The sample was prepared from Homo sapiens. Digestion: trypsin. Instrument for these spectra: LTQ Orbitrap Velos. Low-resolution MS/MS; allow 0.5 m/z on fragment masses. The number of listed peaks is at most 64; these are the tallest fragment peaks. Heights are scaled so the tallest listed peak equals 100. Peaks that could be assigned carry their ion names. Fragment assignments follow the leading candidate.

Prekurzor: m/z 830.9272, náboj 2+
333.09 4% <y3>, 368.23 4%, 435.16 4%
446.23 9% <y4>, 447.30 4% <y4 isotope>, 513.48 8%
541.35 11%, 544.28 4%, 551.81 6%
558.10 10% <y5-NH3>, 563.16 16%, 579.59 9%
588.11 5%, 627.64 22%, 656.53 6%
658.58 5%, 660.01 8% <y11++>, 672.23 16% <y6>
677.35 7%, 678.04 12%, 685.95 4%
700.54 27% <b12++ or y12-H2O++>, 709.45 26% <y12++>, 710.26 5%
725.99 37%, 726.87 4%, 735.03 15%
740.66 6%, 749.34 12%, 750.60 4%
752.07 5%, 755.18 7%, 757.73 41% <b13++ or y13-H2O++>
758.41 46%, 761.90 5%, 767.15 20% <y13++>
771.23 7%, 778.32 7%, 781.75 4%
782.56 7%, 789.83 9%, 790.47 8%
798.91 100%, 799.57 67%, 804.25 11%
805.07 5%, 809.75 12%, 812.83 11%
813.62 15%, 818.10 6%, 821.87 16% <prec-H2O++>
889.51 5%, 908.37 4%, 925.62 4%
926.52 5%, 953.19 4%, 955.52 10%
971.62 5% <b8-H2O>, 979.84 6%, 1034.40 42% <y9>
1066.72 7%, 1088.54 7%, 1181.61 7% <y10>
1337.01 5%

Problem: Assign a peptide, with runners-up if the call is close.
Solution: KDVHM[+15.9949]PKHPELADK - very high, 99%

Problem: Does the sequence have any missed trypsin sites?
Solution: Number missed: 2, directly after K1 and K7.

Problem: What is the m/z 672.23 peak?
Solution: m/z 672.23 = y6; the last 6 residues (PELADK), charge 1+.

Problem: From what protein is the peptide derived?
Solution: Putative ribosomal protein eS10-like (RPS10P5, Q9NQ39), residues 25 to 38 (other genes whose proteins hold it: 1).